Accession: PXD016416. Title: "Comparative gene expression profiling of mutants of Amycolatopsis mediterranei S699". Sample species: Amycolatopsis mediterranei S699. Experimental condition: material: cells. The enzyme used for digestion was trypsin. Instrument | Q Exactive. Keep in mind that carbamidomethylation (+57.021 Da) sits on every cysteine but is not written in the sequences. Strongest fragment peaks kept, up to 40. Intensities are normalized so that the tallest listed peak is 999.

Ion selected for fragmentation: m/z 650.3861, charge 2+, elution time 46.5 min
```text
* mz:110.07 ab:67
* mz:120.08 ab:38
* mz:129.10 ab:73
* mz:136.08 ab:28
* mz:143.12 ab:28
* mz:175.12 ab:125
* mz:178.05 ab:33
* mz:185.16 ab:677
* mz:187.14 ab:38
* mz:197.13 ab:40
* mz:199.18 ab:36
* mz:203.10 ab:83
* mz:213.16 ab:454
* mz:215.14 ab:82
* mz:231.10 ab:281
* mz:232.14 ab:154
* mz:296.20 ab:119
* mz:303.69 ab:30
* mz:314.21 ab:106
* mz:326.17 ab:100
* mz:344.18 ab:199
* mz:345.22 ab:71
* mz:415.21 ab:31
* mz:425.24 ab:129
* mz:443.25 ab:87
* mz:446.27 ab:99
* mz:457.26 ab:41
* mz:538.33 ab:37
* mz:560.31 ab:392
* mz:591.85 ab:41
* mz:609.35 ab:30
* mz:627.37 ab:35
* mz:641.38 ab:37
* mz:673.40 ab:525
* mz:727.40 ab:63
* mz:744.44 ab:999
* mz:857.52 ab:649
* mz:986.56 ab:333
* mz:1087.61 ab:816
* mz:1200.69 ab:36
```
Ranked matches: {"VLTELALNTIGR": "99%"}
Mods: none
Formula: C57H102N16O18
Theoretical neutral mass: 1298.7558 Da
Explained intensity: 95%
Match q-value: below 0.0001
Protein match: HAD family hydrolase (RAM_25030, A0A9R0UA51)
Residues: 118-129
Taxon: Amycolatopsis mediterranei
Measured neutral mass: 1298.758 Da
Stretches of unproven order: none
Peak identities: [(175.12, "y1"), (185.16, "a2"), (187.14, "internal LT-28"), (197.13, "internal LT-18"), (203.10, "internal TE-28"), (213.16, "b2"), (215.14, "internal LT"), (231.10, "internal TE"), (232.14, "y2"), (296.20, "b3-18"), (314.21, "b3"), (326.17, "internal LTE-18"), (344.18, "internal LTE"), (345.22, "y3"), (425.24, "b4-18"), (443.25, "b4"), (446.27, "y4"), (457.26, "internal LTEL"), (538.33, "b5-18"), (560.31, "y5"), (591.85, "y11-18^2"), (627.37, "b6"), (641.38, "p-18^2"), (673.40, "y6"), (727.40, "y7-17"), (744.44, "y7"), (857.52, "y8"), (986.56, "y9"), (1087.61, "y10"), (1200.69, "y11")]